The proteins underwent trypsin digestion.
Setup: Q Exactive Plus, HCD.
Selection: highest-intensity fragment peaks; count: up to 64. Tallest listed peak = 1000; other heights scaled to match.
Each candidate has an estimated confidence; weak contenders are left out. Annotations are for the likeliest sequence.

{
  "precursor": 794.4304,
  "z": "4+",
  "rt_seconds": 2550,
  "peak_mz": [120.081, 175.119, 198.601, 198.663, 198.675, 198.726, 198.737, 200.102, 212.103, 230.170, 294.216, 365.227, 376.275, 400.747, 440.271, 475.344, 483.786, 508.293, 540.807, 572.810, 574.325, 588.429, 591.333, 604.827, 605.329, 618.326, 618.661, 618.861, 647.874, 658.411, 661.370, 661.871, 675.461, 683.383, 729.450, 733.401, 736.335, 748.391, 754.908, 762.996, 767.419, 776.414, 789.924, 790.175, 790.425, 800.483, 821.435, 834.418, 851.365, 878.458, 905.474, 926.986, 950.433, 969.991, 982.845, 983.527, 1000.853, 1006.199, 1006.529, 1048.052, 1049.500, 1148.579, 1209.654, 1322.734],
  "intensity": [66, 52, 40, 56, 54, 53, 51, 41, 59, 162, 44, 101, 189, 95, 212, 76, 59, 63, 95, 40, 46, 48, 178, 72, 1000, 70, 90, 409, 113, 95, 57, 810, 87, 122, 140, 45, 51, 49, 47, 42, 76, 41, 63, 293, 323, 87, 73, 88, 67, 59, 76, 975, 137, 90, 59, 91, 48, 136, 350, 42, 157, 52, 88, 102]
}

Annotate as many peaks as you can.
376.28: y(1), 475.34: y(2), 588.43: y(3), 675.46: y(4), 618.86: y(8)++, 683.38: y(9)++, 821.44: y(11)++, 878.46: y(12)++, 926.99: y(13)++, 618.33: y(13)+++, 983.53: y(14)++, 1048.05: y(15)++, 1148.58: y(17)++, 294.22: b(1)++, 440.27: b(3)++, 483.79: b(4)++, 540.81: b(5)++, 1209.65: b(6), 605.33: b(6)++, 1322.73: b(7), 661.87: b(7)++, 767.42: b(9)++, 905.47: b(11)++, 969.99: b(12)++, 789.92: parent-H2O++++, 790.18: parent-NH3++++, 212.10: int(PN), 120.08: immonium F, 230.17: whole tag, 618.66: y(13)+++ iso1, 790.43: parent-NH3++++ iso1

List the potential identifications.
(+229.16)-K(+229.16)YESNEIPNFEEFREESLVK(+229.16) [very strong]